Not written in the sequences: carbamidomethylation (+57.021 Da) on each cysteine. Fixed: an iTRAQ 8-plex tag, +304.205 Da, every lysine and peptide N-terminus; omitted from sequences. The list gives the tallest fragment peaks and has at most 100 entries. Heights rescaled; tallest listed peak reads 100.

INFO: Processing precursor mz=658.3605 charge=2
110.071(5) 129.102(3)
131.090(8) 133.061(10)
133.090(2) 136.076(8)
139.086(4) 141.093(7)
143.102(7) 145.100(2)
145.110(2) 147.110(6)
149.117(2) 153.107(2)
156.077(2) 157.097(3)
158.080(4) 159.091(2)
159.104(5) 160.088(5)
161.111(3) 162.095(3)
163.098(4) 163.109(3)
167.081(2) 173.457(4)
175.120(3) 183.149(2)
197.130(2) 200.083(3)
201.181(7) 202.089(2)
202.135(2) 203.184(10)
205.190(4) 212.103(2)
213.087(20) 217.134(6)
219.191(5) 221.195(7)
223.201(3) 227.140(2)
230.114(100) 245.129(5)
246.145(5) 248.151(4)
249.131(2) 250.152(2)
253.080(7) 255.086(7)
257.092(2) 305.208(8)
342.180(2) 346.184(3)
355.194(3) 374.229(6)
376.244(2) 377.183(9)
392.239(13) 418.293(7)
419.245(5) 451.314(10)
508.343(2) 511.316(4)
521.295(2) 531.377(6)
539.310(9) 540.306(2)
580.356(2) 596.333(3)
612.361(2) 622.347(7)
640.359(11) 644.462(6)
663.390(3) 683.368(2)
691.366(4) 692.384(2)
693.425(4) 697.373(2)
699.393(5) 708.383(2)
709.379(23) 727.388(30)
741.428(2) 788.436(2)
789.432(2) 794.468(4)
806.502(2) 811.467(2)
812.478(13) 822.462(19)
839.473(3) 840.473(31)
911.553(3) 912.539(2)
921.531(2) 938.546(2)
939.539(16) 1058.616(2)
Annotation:
y(1) +N	133.06
y(2) +P	230.11
y(3) +F	377.18
b(1) +S	392.24
b(2) +F	539.31
b(3) +T	640.36
b(4) +S	727.39
b(5) +L	840.47
b(6) +V	939.54
y(2)-H2O	212.10
y(2)-NH3	213.09
b(2)-H2O	521.30
b(3)-H2O	622.35
b(4)-H2O	709.38
b(5)-H2O	822.46
b(6)-H2O	921.53
a(2)	511.32
a(3)	612.36
a(4)	699.39
a(5)	812.48
FP-CO internal	217.13
FP internal	245.13
Possible identities:
1) SFTSLVFPN, 99%
Modifications: only the fixed ones
Mass error: -4.7 ppm
Explained intensity: 54%
Backbone bonds with an ion: 8 of 8
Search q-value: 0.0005
Peptide ends: one end was not made by the enzyme
Order taken from the database: none

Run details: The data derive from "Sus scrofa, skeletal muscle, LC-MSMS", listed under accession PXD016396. Source species: Sus scrofa domesticus. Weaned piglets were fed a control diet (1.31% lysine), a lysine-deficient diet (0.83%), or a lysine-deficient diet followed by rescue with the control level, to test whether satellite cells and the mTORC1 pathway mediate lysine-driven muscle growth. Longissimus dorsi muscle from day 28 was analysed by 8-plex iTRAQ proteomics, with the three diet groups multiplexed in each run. Digestion protease: trypsin. Instrument = Orbitrap Fusion; fragmentation = HCD.